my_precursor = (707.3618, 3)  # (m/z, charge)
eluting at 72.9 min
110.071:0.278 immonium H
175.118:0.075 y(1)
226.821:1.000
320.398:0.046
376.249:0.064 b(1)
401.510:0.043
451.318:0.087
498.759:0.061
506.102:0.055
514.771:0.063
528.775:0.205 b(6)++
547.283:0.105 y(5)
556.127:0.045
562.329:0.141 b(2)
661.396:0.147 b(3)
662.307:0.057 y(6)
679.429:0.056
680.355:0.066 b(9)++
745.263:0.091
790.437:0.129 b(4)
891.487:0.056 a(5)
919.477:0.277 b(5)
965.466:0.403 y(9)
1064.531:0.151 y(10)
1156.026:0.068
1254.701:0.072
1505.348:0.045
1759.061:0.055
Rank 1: [+304.2071]-AWVEEHVGFVDSAVDR
Probability: 0.99
Runners-up: none close
Mods: a TMTpro tag on the N-terminus | Calculated mass: 2119.0659 Da | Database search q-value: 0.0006 | Order not fixed by the main ion series: G8-F9, S12-D15

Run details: Proteins were proteolysed with trypsin. Data were collected on Orbitrap Fusion Lumos.